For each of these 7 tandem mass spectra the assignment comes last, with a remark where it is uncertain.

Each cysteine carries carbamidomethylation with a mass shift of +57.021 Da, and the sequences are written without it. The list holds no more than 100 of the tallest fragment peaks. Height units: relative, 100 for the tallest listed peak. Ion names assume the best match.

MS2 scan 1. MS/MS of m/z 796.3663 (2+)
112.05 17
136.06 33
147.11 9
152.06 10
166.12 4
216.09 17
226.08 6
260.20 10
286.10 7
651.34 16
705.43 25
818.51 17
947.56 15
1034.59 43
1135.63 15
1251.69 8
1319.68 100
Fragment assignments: 147.11 y1 +K, 260.20 y2 +L, 705.43 y6, 818.51 y7 +I, 947.56 y8 +E, 1034.59 y9 +S, 1135.63 y10 +T, 1319.68 y12-H3PO4
Interpretation: SSS(+79.97)DTSEINFALLK (toss-up, 40%); alternatively SS(+79.97)SDTSEINFALLK (long shot, 35%); alternatively S(+79.97)SSDTSEINFALLK (long shot, 20%)
The peaks do not settle the modification site.
Protein's organism: Exaiptasia diaphana

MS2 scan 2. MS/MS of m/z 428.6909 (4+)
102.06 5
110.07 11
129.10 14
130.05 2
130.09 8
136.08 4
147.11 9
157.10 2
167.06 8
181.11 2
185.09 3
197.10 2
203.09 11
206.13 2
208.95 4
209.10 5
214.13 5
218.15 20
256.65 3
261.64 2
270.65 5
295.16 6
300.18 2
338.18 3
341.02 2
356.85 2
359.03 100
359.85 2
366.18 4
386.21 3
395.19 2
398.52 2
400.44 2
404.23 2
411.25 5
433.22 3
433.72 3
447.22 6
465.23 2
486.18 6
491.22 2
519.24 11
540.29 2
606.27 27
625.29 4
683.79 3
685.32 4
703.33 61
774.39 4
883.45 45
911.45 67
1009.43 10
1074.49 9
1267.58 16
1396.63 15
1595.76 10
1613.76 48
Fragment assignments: 147.11 y1 +K, 218.15 y2 +A, 519.24 y5 +DGE, 606.27 y6 +S, 703.33 y7 +P, 1074.49 y10 +YAH, 214.13 b2 +GR, 1009.43 b8, 129.10 y1-H2O, 130.09 y1-NH3, 685.32 y7-H2O, 197.10 b2-NH3, 411.25 b4-H3PO4, 206.13 b4-H3PO4^2, 540.29 b5-H3PO4, 270.65 b5-H3PO4^2, 774.39 b7-H3PO4, 911.45 b8-H3PO4, 1267.58 b12-H3PO4, 1396.63 b13-H3PO4, 157.10 internal PS-CO, 181.11 internal AH-CO, 185.09 internal PS, 209.10 internal AH, 486.18 internal PSDGE, 102.06 immonium E, 110.07 immonium H, 136.08 immonium Y
Interpretation: GRS(+79.97)KEYAHPSDGEAK (near certain, 99%)
Molecular formula: C68H107N22O28P | Explained intensity: 54% | Protein's organism: Exaiptasia diaphana

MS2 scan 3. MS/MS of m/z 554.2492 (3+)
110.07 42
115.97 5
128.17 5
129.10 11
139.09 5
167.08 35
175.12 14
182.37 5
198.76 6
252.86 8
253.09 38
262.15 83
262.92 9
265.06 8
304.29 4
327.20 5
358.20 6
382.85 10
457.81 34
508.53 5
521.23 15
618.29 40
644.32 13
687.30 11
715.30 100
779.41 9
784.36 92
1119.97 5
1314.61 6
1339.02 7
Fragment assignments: 175.12 y1 +R, 262.15 y2 +S, 521.23 y5 +SGD, 618.29 y6 +P, 253.09 b2 +HD, 779.41 b7, 687.30 y7-H3PO4, 784.36 y8-H3PO4, 265.06 internal PS(+79.97), 327.20 internal KPT, 110.07 immonium H
Interpretation: HDKPTTVPS(+79.97)PSGDSR (near certain, 99%)
Molecular formula: C65H106N21O28P | Explained intensity: 56% | Protein's organism: Exaiptasia diaphana

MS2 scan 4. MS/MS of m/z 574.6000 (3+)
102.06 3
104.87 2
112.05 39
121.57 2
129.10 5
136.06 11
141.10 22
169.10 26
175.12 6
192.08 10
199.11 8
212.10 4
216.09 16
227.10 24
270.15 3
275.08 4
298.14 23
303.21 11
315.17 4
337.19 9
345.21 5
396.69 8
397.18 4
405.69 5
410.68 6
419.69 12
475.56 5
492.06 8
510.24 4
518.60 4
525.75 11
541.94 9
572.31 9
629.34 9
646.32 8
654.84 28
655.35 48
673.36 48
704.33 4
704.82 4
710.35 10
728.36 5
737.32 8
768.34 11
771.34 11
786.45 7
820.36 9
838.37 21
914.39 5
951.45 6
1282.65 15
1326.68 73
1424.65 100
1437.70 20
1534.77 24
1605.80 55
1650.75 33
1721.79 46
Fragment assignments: 175.12 y1 +R, 303.21 y2 +K, 771.34 y6, 1424.65 y12, 475.56 y12^3, 1650.75 y14 +PE, 169.10 b2 +AP, 298.14 b3 +E, 737.32 b7, 838.37 b8 +T, 951.45 b9 +I, 572.31 y5-H3PO4, 673.36 y6-H3PO4, 337.19 y6-H3PO4^2, 786.45 y7-H3PO4, 1326.68 y12-H3PO4, 728.36 y13-H3PO4^2, 768.34 y13-H2O^2, 820.36 b8-H2O, 141.10 a2, 270.15 a3, 541.94 precursor-H3PO4^3, 1721.79 precursor, 199.11 internal PE-CO, 212.10 internal PN, 227.10 internal PE, 102.06 immonium E
Interpretation: APEPNNNTITS(+79.97)AEKR (very likely, 95%)
Molecular formula: C67H113N22O29P | Explained intensity: 58% | Protein's organism: Exaiptasia diaphana

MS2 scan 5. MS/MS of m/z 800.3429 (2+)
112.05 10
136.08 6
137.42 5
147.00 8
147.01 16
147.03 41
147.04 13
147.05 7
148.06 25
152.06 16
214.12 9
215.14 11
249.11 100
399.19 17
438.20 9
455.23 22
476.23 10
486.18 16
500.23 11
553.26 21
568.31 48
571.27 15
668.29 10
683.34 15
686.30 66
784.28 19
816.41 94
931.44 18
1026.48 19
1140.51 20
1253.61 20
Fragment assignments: 148.06 y1 +E, 249.11 y2 +T, 476.23 y4 +NI, 816.41 y8, 931.44 y9 +D, 784.28 b7, 399.19 b4-H3PO4, 500.23 b5-H3PO4, 571.27 b6-H3PO4, 686.30 b7-H3PO4, 1026.48 b11-H3PO4, 1140.51 b12-H3PO4, 1253.61 b13-H3PO4, 214.12 internal VN, 215.14 internal IT, 455.23 internal PSGVN, 568.31 internal PSGVNI
Interpretation: S(+79.97)LSETADPSGVNITE (toss-up, 60%); alternatively SLS(+79.97)ETADPSGVNITE (long shot, 30%); alternatively SLSET(+79.97)ADPSGVNITE (long shot, 5%)
The peaks do not settle the modification site.
Protein's organism: Exaiptasia diaphana

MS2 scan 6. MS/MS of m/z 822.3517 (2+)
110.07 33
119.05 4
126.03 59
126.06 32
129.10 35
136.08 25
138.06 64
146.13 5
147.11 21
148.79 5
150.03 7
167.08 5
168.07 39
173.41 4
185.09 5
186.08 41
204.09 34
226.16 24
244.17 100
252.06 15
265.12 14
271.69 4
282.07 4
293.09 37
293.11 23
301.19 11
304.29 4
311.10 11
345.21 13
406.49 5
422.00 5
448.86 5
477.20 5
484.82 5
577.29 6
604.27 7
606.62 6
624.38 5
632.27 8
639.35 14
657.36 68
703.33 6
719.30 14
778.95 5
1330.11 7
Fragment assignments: 147.11 y1 +K, 244.17 y2 +P, 345.21 y3 +T, 657.36 y6 +PSQ, 293.11 b2 +YE, 632.27 b5 +TTH, 719.30 b6 +S, 129.10 y1-H2O, 226.16 y2-H2O, 639.35 y6-H2O, 477.20 b4-H2O, 265.12 a2, 604.27 a5, 110.07 immonium H, 136.08 immonium Y
Interpretation: YETTHSTS(+79.97)PSQTPK (very likely, 85%); alternatively YETTHST(+79.97)SPSQTPK (long shot, 10%)
The peaks do not settle the modification site.
Molecular formula: C66H103N18O29P | Explained intensity: 48% | Protein's organism: Exaiptasia diaphana

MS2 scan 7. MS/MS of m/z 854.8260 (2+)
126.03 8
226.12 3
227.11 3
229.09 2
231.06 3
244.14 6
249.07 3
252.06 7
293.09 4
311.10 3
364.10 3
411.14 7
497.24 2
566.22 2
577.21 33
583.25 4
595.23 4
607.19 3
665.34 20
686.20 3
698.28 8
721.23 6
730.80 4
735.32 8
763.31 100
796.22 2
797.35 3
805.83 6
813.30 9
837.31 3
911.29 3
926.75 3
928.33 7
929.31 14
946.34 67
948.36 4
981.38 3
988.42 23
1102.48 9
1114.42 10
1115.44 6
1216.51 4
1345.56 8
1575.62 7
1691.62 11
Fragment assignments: 249.07 y2 +DD, 364.10 y3 +D, 607.19 y5 +NE, 721.23 y6 +N, 946.34 y8 +PQ, 1114.42 y10 +PA, 244.14 b2 +SR, 411.14 b3 +S(+79.97), 595.23 b5 +PS, 763.31 b7 +PA, 988.42 b9 +PQ, 1102.48 b10 +N, 1216.51 b11 +N, 1345.56 b12 +E, 730.80 b13^2 +D, 1575.62 b14 +D, 231.06 y2-H2O, 928.33 y8-H2O, 929.31 y8-NH3, 227.11 b2-NH3, 497.24 b5-H3PO4, 577.21 b5-H2O, 665.34 b7-H3PO4, 735.32 a7, 805.83 precursor-H3PO4^2, 226.12 internal PQ, 229.09 internal NN, 583.25 internal PQNNE, 698.28 internal PQNNED
Interpretation: SRS(+79.97)PSPAPQNNEDDD (near certain, 98%)
Molecular formula: C63H98N21O33P | Explained intensity: 84% | Protein's organism: Exaiptasia diaphana

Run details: This sample is of Exaiptasia diaphana origin. Enzyme used for proteolysis: trypsin. Note that fragments of known charge are reported as if singly charged.